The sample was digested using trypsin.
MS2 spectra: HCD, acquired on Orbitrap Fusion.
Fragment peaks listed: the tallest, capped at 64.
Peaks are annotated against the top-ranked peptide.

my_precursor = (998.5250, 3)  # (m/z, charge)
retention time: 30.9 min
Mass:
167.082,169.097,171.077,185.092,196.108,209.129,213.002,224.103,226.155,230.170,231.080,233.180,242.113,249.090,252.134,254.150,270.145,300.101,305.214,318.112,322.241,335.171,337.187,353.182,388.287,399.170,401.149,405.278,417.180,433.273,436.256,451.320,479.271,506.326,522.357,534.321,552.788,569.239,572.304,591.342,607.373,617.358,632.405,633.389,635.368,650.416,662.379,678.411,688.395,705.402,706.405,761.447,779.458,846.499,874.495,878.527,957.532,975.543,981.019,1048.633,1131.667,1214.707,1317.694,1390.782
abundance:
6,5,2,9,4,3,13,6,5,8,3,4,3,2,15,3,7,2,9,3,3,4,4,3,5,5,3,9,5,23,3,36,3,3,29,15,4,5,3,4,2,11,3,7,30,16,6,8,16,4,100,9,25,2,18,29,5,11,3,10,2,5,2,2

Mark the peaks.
{"706.405": "b4", "451.320": "y1", "635.368": "b3", "522.357": "y2", "878.527": "y5", "779.458": "y4", "433.273": "b1", "874.495": "b6", "650.416": "y3", "688.395": "b4-18", "252.134": "internal-TAP-18", "534.321": "b2", "975.543": "b7", "617.358": "b3-18", "1048.633": "y7", "305.214": "cleaved tag", "761.447": "y4-18", "405.278": "a1", "678.411": "a4", "633.389": "y3-17", "270.145": "internal-TAP", "169.097": "internal-AP", "957.532": "b7-18", "417.180": "internal-PATM(+15.99)", "632.405": "y3-18", "231.080": "internal-TM(+15.99)-18", "506.326": "a2", "1131.667": "y8-64", "607.373": "a3", "846.499": "a6", "249.090": "internal-TM(+15.99)", "1390.782": "y11-64", "1317.694": "b11-64"}

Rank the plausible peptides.
(+304.21)-QTTAPATM(+15.99)STAASGTTM(+15.99)GLVEQAK(+304.21)
Certainty: fairly high

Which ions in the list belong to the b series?
b1, b2, b3, b4, b6 and b7.

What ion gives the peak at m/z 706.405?
The peak at m/z 706.405 is b4: the first 4 residues (QTTA), charge 1+.

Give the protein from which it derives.
Calcium/calmodulin-dependent protein kinase type II subunit beta (Camk2b, P08413), residues 319 to 342.